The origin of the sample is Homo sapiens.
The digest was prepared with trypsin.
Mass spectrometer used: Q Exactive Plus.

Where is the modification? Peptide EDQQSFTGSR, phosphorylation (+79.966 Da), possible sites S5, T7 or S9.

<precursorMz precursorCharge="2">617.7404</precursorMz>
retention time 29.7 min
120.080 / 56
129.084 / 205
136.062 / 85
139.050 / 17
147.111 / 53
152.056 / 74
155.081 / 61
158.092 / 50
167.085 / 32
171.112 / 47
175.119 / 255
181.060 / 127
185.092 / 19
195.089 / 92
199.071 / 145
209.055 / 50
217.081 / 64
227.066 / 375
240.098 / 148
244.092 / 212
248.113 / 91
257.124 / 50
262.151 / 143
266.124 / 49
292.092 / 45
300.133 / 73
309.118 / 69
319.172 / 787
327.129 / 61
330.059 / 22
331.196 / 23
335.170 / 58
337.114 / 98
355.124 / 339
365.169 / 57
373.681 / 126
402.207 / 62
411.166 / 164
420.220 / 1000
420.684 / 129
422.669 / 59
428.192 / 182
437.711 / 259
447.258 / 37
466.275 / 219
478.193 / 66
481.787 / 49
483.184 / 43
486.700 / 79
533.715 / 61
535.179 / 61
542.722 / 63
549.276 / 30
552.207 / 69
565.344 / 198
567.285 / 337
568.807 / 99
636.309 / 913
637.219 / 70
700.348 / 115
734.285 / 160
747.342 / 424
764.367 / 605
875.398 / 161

site: S5 | peptide: EDQQS(+79.97)FTGSR. The ions y(4) at 420.220 and y(5) at 567.285 fit S5 and not T7. The evidence from y(3) at 319.172, y(4) at 420.220 and y(5) at 567.285 fits S5 and not S9.

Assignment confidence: very strong
Matched peaks: immonium F = 120.08, y(1)-NH3 = 158.09, y(1) = 175.12, a(2) = 217.08, b(2)-H2O = 227.07, internal DQ = 244.09, internal QQ = 257.12, y(2) = 262.15, y(3) = 319.17, b(3)-H2O = 355.12, y(4)-H2O = 402.21, y(4) = 420.22, y(7)-H2O++ = 422.67, b(4)-H2O = 483.18, y(8)-H2O++ = 486.70, y(5)-H2O = 549.28, y(5) = 567.29, y(6)-H3PO4 = 636.31, y(6) = 734.29, y(7)-H3PO4 = 764.37